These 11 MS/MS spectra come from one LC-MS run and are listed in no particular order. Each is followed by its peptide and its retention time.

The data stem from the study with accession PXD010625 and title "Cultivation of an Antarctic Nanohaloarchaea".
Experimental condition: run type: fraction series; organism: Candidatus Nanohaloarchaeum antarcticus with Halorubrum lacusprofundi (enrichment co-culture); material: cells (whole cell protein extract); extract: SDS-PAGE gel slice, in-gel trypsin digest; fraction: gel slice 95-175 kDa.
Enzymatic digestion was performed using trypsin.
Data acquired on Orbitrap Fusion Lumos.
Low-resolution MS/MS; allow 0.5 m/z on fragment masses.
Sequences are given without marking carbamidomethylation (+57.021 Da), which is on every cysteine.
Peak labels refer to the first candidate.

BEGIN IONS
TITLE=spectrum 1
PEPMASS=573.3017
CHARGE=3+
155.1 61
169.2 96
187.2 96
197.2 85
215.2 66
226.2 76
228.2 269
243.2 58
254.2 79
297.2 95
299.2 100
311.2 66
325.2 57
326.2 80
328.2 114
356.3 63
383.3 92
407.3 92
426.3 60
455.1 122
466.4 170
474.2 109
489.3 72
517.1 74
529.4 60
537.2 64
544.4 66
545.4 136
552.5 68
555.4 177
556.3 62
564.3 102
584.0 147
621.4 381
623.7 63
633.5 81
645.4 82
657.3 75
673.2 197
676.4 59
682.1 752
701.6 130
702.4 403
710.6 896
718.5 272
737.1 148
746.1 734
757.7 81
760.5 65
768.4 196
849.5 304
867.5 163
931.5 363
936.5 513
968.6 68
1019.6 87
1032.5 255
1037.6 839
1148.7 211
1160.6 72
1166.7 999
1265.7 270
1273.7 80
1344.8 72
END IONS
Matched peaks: 407.3 y3, 544.4 y4, 645.4 y5, 702.4 y6, 849.5 y7, 936.5 y8, 1037.6 y9, 1166.7 y10, 584.0 y10^2, 1265.7 y11, 633.5 y11^2, 682.1 y12^2, 455.1 y12^3, 710.6 y13^2, 474.2 y13^3, 746.1 y14^2, 228.2 b3, 299.2 b4, 356.3 b5, 552.5 b7, 537.2 b12^2, 243.2 y2-17, 1019.6 y9-18, 1344.8 y12-18, 701.6 y13-18^2, 737.1 y14-18^2, 426.3 b10-18^2, 328.2 a5
Assignment: GGIAGPVETSFGTHFIK - very strong
Recorded at 33.2 min

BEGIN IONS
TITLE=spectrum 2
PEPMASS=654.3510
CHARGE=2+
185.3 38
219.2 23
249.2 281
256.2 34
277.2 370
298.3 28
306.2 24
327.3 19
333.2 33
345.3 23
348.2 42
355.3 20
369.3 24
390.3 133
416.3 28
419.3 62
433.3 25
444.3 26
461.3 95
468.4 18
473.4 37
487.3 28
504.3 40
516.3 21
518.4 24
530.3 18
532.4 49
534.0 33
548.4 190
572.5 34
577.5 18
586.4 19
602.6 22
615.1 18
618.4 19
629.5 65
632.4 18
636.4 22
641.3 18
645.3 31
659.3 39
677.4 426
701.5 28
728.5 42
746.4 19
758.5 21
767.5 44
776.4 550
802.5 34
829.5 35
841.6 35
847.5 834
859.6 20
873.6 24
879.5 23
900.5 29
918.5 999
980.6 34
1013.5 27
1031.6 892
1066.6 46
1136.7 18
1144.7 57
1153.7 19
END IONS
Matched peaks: 333.2 y3, 548.4 y5, 677.4 y6, 776.4 y7, 847.5 y8, 918.5 y9, 1031.6 y10, 1144.7 y11, 277.2 b2, 390.3 b3, 532.4 b5, 659.3 y6-18, 900.5 y9-18, 1013.5 y10-18, 249.2 a2, 433.3 a4, 504.3 a5, 461.3 y4 or b4
Assignment: YLLAAVESQGTR - very strong
Recorded at 31.2 min

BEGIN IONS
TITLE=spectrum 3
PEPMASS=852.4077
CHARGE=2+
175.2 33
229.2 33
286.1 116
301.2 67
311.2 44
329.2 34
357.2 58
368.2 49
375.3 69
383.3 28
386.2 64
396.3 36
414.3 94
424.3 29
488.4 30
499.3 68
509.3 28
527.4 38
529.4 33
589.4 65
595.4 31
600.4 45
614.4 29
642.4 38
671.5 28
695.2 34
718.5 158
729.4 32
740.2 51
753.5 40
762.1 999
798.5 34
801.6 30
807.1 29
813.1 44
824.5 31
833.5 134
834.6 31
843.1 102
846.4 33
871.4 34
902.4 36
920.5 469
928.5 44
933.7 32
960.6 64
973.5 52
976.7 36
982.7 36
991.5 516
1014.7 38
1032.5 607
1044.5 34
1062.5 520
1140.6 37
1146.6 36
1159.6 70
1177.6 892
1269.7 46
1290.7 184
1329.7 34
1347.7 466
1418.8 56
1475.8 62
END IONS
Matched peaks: 175.2 y1, 375.3 y3, 488.4 y4, 589.4 y5, 718.5 y6, 833.5 y7, 920.5 y8, 991.5 y9, 1062.5 y10, 1177.6 y11, 1290.7 y12, 1347.7 y13, 1418.8 y14, 1475.8 y15, 229.2 b2, 286.1 b3, 414.3 b5, 527.4 b6, 642.4 b7, 871.4 b10, 902.4 y8-18, 973.5 y9-18, 1044.5 y10-18, 1159.6 y11-18, 396.3 b5-18, 509.3 b6-18, 329.2 a4, 386.2 a5, 499.3 a6, 614.4 a7, 843.1 parent-18^2, 834.6 y7 isotope
Assignment: LDGAGLDAASDETIAER - very strong
Recorded at 29.3 min

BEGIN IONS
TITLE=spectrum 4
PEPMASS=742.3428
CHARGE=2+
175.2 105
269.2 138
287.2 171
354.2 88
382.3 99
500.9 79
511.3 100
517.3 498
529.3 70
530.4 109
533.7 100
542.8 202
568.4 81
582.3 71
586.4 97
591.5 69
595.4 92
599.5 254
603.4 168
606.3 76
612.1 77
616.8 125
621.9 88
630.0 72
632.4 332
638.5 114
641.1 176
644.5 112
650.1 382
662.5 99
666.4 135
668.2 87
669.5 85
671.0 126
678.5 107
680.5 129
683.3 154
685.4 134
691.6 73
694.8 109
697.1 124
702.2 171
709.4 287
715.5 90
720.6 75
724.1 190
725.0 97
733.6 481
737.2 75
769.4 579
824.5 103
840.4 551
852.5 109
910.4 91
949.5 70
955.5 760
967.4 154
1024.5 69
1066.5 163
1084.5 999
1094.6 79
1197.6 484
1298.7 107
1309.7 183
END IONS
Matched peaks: 175.2 y1, 517.3 y5, 632.4 y6, 769.4 y7, 840.4 y8, 955.5 y9, 1084.5 y10, 542.8 y10^2, 1197.6 y11, 599.5 y11^2, 1298.7 y12, 650.1 y12^2, 685.4 y13^2, 287.2 b4, 529.3 b6, 715.5 b8, 852.5 b9, 967.4 b10, 1024.5 b11, 1309.7 b14, 1066.5 y10-18, 269.2 b4-18, 382.3 b5-18, 511.3 b6-18, 949.5 b10-18, 824.5 a9, 733.6 parent-18^2
Assignment: GGATLEDAHDGAVDR - very strong
Recorded at 22.8 min

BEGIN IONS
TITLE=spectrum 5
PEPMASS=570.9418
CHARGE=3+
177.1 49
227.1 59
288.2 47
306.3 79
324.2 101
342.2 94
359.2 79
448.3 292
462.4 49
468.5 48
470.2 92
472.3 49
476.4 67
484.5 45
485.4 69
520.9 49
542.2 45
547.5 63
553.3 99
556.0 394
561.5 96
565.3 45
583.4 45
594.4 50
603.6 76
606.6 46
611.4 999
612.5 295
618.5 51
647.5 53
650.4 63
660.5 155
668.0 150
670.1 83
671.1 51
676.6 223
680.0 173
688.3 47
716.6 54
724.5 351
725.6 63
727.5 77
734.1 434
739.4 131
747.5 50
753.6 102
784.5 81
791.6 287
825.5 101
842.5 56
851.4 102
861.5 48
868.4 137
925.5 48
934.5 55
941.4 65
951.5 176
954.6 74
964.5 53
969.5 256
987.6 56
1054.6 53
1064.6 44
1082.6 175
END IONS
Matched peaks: 288.2 y2, 448.3 y3, 611.4 y4, 306.3 y4^2, 724.5 y5, 825.5 y6, 954.6 y7, 556.0 y8^2, 676.6 y10^2, 734.1 y11^2, 791.6 y12^2, 987.6 b8, 227.1 b2-18, 342.2 b3-18, 470.2 b4-18, 739.4 b6-18, 868.4 b7-18, 969.5 b8-18, 1082.6 b9-18, 725.6 y5 isotope
Assignment: EDDQLRETLYCIR - very strong
Recorded at 31.5 min

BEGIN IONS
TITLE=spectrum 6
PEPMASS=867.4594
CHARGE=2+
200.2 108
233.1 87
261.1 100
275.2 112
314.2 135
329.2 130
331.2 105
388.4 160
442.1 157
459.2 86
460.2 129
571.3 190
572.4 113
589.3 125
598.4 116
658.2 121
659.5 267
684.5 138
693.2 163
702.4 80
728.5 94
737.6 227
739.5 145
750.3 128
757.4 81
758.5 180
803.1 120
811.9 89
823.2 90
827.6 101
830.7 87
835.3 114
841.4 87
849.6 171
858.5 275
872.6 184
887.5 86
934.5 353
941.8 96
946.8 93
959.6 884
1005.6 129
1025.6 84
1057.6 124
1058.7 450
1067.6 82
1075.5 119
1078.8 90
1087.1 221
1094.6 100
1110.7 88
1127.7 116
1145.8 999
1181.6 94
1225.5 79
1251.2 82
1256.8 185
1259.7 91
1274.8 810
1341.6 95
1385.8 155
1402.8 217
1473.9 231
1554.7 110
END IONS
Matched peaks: 275.2 y2, 388.4 y3, 572.4 y5, 659.5 y6, 758.5 y7, 872.6 y8, 959.6 y9, 1058.7 y10, 1145.8 y11, 1274.8 y12, 1402.8 y13, 1473.9 y14, 737.6 y14^2, 803.1 y15^2, 261.1 b2, 460.2 b4, 589.3 b5, 1075.5 b10, 1127.7 y11-18, 1256.8 y12-18, 1385.8 y13-17, 314.2 b3-18, 442.1 b4-18, 571.3 b5-18, 658.2 b6-18, 757.4 b7-18, 1057.6 b10-18, 233.1 a2, 858.5 parent-18^2
Assignment: EMAQESVSNVSAIIKK - very strong
Recorded at 30.0 min

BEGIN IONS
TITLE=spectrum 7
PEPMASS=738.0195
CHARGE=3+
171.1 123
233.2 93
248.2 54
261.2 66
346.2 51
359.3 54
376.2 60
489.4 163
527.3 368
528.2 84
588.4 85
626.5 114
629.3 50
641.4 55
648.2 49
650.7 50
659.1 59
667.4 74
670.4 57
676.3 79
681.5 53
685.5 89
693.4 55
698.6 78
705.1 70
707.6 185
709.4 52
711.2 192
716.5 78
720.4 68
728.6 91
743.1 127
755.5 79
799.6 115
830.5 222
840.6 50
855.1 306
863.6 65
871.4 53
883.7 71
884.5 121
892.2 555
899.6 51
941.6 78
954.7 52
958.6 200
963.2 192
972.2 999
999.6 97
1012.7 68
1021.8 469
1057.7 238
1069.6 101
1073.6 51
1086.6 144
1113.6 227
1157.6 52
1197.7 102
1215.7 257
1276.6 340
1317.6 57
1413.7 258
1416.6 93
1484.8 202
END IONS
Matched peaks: 527.3 y5, 626.5 y6, 755.5 y7, 884.5 y8, 999.6 y9, 1113.6 y10, 1276.6 y11, 1413.7 y12, 707.6 y12^2, 1484.8 y13, 743.1 y13^2, 799.6 y14^2, 863.6 y15^2, 972.2 y17^2, 1021.8 y18^2, 705.1 y19^3, 171.1 b2, 1012.7 y18-18^2, 720.4 b13-18^2, 892.2 y16^2 or b16^2, 528.2 y5 isotope
Assignment: VAVCGQIAHYNDEEVPTGPR - very strong
Recorded at 28.2 min

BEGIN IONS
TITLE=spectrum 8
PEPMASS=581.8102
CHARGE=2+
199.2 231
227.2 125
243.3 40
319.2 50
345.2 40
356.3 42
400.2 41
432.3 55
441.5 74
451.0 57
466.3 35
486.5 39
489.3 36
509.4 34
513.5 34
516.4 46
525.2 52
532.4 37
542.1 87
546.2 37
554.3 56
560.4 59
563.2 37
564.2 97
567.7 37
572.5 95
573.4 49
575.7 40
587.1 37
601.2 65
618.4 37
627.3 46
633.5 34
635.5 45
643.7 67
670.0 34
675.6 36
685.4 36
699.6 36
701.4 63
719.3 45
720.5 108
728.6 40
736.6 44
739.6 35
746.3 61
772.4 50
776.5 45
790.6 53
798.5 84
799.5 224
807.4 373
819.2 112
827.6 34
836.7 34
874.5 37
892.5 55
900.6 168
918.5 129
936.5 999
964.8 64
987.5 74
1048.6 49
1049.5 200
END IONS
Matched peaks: 319.2 y3, 432.3 y4, 560.4 y5, 720.5 y6, 807.4 y7, 936.5 y8, 1049.5 y9, 227.2 b2, 356.3 b3, 918.5 y8-18, 199.2 a2
Assignment: LLESCQLTAK - very strong
Recorded at 26.9 min

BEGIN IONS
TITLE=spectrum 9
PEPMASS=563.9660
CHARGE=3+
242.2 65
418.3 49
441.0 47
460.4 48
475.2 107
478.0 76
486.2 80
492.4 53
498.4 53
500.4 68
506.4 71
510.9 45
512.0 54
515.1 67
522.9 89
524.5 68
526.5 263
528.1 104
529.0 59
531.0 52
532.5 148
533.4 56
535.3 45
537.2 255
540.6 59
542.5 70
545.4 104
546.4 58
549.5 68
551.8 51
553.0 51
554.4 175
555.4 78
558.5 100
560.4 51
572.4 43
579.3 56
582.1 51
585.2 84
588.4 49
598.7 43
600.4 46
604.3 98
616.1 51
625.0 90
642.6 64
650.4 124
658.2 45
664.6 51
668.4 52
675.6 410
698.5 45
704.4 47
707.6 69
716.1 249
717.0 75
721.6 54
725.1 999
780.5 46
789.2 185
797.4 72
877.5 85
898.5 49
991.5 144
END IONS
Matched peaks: 460.4 y4, 588.4 y5, 877.5 y7, 991.5 y8, 560.4 y9^2, 625.0 y10^2, 675.6 y11^2, 725.1 y12^2, 789.2 y13^2, 526.5 y13^3, 242.2 b2, 716.1 y12-18^2, 554.4 b5-17, 555.4 b5-17 isotope
Assignment: LKVTEKNCEQLAEK - very strong
Recorded at 22.4 min

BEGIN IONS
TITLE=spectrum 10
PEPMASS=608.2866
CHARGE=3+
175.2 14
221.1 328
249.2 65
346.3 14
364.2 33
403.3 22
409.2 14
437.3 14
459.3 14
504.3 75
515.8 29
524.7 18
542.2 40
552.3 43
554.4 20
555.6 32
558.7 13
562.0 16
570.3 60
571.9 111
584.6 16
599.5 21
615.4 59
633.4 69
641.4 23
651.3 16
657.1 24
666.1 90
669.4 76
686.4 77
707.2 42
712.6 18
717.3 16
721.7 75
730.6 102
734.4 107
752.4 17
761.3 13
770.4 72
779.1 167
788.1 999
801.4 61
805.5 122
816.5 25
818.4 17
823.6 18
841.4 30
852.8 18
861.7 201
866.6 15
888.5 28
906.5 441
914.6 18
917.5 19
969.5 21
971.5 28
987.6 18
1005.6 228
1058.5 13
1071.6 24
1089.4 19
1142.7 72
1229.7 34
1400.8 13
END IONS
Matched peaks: 175.2 y1, 403.3 y3, 504.3 y4, 633.4 y5, 734.4 y6, 805.5 y7, 906.5 y8, 1005.6 y9, 1142.7 y10, 571.9 y10^2, 1229.7 y11, 666.1 y12^2, 730.6 y13^2, 788.1 y14^2, 861.7 y15^2, 249.2 b2, 364.2 b3, 818.4 b7, 917.5 b8, 888.5 y8-18, 779.1 y14-18^2, 1071.6 b10-18, 221.1 a2
Assignment: TFDETSHVTATETVER - very strong
Recorded at 25.4 min

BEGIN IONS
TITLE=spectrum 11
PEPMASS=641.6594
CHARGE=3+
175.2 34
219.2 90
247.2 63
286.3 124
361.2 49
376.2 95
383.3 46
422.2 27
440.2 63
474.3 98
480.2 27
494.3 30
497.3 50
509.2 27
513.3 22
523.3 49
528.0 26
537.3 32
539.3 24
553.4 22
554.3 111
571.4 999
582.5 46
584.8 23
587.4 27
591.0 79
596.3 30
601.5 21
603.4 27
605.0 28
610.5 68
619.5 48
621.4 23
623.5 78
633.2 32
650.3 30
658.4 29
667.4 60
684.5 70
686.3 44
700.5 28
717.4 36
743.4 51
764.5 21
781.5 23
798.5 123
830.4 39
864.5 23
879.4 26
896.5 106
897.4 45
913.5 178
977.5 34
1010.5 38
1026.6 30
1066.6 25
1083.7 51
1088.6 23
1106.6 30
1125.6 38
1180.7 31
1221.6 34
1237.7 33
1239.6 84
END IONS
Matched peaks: 175.2 y1, 361.2 y3, 474.3 y4, 571.4 y5, 286.3 y5^2, 684.5 y6, 798.5 y7, 913.5 y8, 1026.6 y9, 1083.7 y10, 1180.7 y11, 591.0 y11^2, 1237.7 y12, 619.5 y12^2, 247.2 b2, 376.2 b3, 523.3 b4, 686.3 b5, 743.4 b6, 1010.5 b9, 1125.6 b10, 1239.6 b11, 553.4 y5-18, 896.5 y8-17, 1066.6 y10-17, 1221.6 b11-18, 219.2 a2, 554.3 y5-17 or b10-18^2
Assignment: FVEFYGPGLDNLPLADR - very strong
Recorded at 39.0 min